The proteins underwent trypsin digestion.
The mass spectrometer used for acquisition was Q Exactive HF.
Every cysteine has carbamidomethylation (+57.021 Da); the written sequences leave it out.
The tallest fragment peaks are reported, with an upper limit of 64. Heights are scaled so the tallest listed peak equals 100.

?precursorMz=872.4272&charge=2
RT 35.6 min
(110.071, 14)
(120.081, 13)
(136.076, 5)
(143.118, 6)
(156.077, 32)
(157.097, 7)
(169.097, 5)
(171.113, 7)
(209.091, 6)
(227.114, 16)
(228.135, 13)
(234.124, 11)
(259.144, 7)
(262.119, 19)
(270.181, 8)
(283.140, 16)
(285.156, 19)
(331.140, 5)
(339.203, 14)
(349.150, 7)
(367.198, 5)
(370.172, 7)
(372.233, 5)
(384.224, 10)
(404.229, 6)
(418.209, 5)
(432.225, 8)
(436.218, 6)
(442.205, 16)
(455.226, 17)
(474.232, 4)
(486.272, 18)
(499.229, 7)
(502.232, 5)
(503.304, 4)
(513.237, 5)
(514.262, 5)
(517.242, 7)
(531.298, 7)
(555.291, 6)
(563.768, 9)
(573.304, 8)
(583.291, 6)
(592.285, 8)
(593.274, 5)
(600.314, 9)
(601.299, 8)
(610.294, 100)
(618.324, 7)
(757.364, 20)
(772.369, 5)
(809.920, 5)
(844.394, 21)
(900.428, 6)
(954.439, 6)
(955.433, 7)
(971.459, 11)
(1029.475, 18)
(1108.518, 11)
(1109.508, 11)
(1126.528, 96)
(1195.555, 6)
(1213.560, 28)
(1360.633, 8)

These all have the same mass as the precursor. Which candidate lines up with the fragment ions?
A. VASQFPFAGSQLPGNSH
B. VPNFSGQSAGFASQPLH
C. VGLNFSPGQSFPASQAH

Answer: C
b and y ions that find a matching peak: 2 for A, 1 for B and 17 for C.

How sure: confident
Explained peaks: y6 (610.294) | y11 (1126.528) | y1 (156.077) | y12 (1213.560) | y8 (844.394) | y7 (757.364) | internal-GLN (285.156) | internal-NF (262.119) | y10 (1029.475) | internal-PASQA (455.226) | internal-PGQ (283.140) | y4 (442.205) | y2 (227.114) | imm. H (110.071) | internal-LN (228.135) | imm. F (120.081) | y11-NH3 (1109.508) | y11-H2O (1108.518) | internal-NF-CO (234.124) | b4 (384.224) | b6-H2O (600.314) | y11(2+) (563.768) | b3 (270.181) | y13 (1360.633) | internal-GLNF (432.225) | b6-NH3 (601.299) | y6-H2O (592.285) | internal-PGQSF (517.242) | b5 (531.298) | b2 (157.097) | b6 (618.324) | internal-SPGQ (370.172) | internal-GL (171.113) | y9-NH3 (955.433) | internal-NFS (349.150) | internal-GL-CO (143.118) | y9-H2O (954.439) | y12-H2O (1195.555) | y5 (513.237) | b5-NH3 (514.262) | internal-NFS-H2O (331.140) | b4-NH3 (367.198) | internal-PA (169.097) | y6-NH3 (593.274)